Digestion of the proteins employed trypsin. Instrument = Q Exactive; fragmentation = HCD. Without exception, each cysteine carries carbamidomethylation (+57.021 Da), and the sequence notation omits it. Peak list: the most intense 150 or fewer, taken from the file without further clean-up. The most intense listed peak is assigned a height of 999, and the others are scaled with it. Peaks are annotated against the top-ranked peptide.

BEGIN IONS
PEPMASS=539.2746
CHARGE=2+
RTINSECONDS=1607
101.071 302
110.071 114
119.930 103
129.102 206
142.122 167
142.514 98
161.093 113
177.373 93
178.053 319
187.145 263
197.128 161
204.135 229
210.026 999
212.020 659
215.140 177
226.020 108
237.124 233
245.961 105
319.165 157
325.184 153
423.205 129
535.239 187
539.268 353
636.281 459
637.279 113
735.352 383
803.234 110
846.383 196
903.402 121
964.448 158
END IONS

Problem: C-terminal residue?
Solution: K (lysine).

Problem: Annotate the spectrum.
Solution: 204.135 -> y2, 319.165 -> y3, 535.239 -> y5, 636.281 -> y6, 735.352 -> y7, 964.448 -> y9, 215.140 -> b2, 129.102 -> y1-H2O, 846.383 -> y8-NH3, 423.205 -> y8-H2O++, 197.128 -> b2-H2O, 325.184 -> b3-H2O, 187.145 -> a2, 101.071 -> Imm-Q, 637.279 -> y6 M+1

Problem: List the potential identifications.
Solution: LTQVTSEDGK 0.99

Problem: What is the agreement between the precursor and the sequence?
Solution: Error in ppm: -0.3 (calculated m/z 539.2748).

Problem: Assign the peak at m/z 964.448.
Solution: mz=964.448; ion=y9; description=the last 9 residues (TQVTSEDGK), charge 1+

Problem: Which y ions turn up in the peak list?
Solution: y2, y3, y5, y6, y7 and y9.